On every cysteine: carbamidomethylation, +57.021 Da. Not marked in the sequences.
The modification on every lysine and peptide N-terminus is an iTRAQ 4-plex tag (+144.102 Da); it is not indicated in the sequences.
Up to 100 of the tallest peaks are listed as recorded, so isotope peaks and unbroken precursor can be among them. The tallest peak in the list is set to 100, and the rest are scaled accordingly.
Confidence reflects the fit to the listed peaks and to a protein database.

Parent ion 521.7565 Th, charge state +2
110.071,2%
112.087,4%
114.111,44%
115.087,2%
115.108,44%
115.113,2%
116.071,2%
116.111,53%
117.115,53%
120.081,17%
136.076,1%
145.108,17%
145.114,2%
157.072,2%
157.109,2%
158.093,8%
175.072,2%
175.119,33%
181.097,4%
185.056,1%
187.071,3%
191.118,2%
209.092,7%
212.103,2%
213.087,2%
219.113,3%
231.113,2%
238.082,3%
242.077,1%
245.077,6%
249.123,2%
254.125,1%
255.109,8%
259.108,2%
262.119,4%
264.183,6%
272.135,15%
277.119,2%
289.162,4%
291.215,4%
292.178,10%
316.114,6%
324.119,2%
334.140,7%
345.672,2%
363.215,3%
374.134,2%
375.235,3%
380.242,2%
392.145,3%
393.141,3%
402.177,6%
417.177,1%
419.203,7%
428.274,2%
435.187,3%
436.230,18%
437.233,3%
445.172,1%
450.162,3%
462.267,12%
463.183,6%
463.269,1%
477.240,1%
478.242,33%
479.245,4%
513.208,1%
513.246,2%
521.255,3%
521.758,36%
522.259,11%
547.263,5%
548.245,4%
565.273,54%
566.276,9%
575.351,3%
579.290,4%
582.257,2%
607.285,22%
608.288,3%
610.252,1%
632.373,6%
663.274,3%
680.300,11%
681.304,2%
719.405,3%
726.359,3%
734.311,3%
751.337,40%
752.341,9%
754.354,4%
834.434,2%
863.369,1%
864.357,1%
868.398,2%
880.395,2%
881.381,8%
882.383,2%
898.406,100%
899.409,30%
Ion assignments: 175.119 is y(1)+ +R, 289.162 is y(2)+ +N, 436.230 is y(3)+ +F, 565.273 is y(4)+ +E, 680.300 is y(5)+ +D, 751.337 is y(6)+ +A, 292.178 is b(1)+ +F, 363.215 is b(2)+ +A, 478.242 is b(3)+ +D, 607.285 is b(4)+ +E, 754.354 is b(5)+ +F, 868.398 is b(6)+ +N, 157.109 is y(1)-H2O+, 158.093 is y(1)-NH3+, 272.135 is y(2)-NH3+, 419.203 is y(3)-NH3+, 547.263 is y(4)-H2O+, 548.245 is y(4)-NH3+, 663.274 is y(5)-NH3+, 734.311 is y(6)-NH3+, 264.183 is a(1)+, 579.290 is a(4)+, 726.359 is a(5)+, 513.246 is parent-NH3++, 521.758 is parent++, 187.071 is AD internal, 245.077 is DE internal, 249.123 is EF-CO internal, 259.108 is EF-H2O internal, 262.119 is FN internal, 277.119 is EF internal, 316.114 is ADE internal, 374.134 is DEF-H2O internal, 392.145 is DEF internal, 463.183 is ADEF internal, 112.087 is Imm-R-NH3, 120.081 is Imm-F, 145.108 is cleaved tag, 114.111 is tag reporter, 115.108 is tag reporter, 115.113 is tag reporter, 116.111 is tag reporter, 117.115 is tag reporter, 437.233 is y(3)+ 13C, 479.245 is b(3)+ 13C, 522.259 is parent++ 13C, 566.276 is y(4)+ 13C, 608.288 is b(4)+ 13C, 681.304 is y(5)+ 13C, 752.341 is y(6)+ 13C
Proposed sequence: FADEFNR
Confidence: 99%
Other possibilities: nothing close
Modifications: only the fixed ones
Chemical formula: C44[13C]3H67N12[15N]O14
Cleavages seen: 6 of 6
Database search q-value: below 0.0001
From protein: Serine hydrolase BPHL (Bphl, Q8R164)
Species: Mus musculus
Neutral mass: 1041.498 Da

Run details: The sample is from Mus musculus. enzyme=trypsin. The measurements were made on Q Exactive.